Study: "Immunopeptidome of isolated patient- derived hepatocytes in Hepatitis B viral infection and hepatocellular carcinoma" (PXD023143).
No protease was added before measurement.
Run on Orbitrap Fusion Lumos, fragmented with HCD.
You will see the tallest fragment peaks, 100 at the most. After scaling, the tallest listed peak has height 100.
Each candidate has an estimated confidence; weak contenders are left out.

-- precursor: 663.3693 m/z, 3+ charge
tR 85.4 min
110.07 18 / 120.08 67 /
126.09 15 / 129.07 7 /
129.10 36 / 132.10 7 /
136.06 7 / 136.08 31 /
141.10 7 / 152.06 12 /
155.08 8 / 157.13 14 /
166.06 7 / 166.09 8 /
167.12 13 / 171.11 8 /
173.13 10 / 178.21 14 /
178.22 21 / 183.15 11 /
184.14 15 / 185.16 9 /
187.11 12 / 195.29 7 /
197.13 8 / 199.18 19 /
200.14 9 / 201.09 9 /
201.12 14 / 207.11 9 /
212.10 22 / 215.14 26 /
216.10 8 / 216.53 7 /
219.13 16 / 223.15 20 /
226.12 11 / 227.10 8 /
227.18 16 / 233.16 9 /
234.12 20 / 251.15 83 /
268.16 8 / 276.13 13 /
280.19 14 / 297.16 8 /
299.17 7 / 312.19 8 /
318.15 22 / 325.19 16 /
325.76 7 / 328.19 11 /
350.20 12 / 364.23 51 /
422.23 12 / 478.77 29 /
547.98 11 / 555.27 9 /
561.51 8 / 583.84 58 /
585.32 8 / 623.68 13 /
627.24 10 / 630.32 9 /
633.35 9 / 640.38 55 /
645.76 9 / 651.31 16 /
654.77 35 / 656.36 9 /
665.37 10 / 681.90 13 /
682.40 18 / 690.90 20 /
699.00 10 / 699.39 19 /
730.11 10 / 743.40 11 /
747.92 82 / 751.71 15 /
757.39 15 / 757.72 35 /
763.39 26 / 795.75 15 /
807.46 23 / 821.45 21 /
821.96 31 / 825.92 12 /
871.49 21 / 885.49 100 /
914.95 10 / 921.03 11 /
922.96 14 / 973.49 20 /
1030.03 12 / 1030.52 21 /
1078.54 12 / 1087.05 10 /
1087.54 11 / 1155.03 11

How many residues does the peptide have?
Its length is 18 residues.

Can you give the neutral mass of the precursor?
1987.086 Da, found by subtracting 1.00728 from the m/z and multiplying the difference by 3.

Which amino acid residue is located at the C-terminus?
Residue: threonine (T).

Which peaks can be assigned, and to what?
y2+ +VT = 219.13 | b6+ = 699.39 | b6++ = 350.20 | b8++ +SG = 422.23 | b9++ +I = 478.77 | b11++ +PL = 583.84 | b12++ +L = 640.38 | b13++ +T = 690.90 | b14++ +N = 747.92 | b15++ +F = 821.45 | b16++ +Q = 885.49 | y2-H2O+ = 201.12 | b13-H2O++ = 681.90 | int. GIP = 268.16 | immonium F = 120.08 | b13-H2O++ M+1 = 682.40 | b15++ M+1 = 821.96

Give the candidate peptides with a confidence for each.
RRTAVDSGIPLLTNFQVT
Assignment confidence: secure

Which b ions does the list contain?
b6, b8, b9, b11, b12, b13, b14, b15 and b16.

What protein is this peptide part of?
Carbamoyl-phosphate synthase [ammonia], mitochondrial (CPS1, P31327), residues 1453 to 1470.